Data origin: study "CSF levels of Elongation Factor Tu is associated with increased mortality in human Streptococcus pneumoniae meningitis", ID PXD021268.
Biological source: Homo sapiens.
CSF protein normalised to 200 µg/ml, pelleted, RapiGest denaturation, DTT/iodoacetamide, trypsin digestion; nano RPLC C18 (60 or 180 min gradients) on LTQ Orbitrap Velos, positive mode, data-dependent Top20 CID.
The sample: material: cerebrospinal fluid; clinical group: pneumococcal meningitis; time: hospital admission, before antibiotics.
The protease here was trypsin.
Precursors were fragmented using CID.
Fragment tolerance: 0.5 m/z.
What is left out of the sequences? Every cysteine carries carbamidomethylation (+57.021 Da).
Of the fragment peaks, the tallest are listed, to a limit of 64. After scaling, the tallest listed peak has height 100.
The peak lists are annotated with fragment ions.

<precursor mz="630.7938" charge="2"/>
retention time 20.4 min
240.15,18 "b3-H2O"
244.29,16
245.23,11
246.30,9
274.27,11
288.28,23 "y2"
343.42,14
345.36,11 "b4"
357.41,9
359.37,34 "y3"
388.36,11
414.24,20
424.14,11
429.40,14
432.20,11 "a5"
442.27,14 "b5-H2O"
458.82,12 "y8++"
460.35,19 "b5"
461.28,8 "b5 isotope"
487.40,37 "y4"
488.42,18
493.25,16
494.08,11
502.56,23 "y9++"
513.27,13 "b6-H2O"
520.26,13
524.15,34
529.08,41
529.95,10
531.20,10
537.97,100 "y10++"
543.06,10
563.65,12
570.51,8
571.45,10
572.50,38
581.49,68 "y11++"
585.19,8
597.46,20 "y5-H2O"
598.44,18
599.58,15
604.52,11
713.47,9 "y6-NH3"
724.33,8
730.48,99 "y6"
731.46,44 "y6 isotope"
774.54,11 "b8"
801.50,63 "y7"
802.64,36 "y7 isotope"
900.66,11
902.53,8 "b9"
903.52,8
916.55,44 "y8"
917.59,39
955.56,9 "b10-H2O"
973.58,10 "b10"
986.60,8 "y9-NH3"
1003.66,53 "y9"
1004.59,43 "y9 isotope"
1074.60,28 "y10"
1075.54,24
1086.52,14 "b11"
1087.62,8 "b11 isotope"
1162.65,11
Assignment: VSASDADQQALR 99%
Calculated mass: 1259.6106 Da; Precursor mass error: -29.8 ppm; Share of listed intensity explained: 64%; Bond coverage: 10 of 11; Protein's organism: Homo sapiens; Peptide ends: one end was not made by the enzyme; Order not shown by the fragments: D7-Q8